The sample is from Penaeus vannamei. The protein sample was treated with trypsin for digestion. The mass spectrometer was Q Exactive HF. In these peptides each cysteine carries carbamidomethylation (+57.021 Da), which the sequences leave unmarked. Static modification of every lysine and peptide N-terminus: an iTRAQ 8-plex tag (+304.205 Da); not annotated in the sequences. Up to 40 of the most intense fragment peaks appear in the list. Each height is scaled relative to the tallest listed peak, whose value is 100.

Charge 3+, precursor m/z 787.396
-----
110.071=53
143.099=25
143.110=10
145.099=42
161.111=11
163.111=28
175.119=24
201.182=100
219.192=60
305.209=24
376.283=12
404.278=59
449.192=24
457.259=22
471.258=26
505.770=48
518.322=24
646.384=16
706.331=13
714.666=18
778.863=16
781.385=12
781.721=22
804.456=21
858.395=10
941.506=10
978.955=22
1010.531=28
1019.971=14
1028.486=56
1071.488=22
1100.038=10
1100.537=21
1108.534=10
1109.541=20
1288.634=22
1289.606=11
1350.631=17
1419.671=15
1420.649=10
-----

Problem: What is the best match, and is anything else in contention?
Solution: VNQGTHMYDKENCR
Certainty: very strong, 99%

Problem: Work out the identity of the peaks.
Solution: 110.071 [H immonium] | 175.119 [y1] | 376.283 [a1] | 404.278 [b1] | 449.192 [y3] | 471.258 [b6++] | 505.770 [y5++] | 518.322 [b2] | 646.384 [b3] | 778.863 [y9++] | 781.385 [prec-H2O+++] | 781.721 [prec-NH3+++] | 804.456 [b5] | 941.506 [b6] | 978.955 [y13++] | 1010.531 [y5] | 1108.534 [y6-NH3] | 1288.634 [y7] | 1350.631 [b9] | 1419.671 [y8]

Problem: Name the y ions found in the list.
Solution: y1, y3, y5, y7, y8, y9 and y13.

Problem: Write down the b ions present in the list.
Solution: b1, b2, b3, b5, b6 and b9.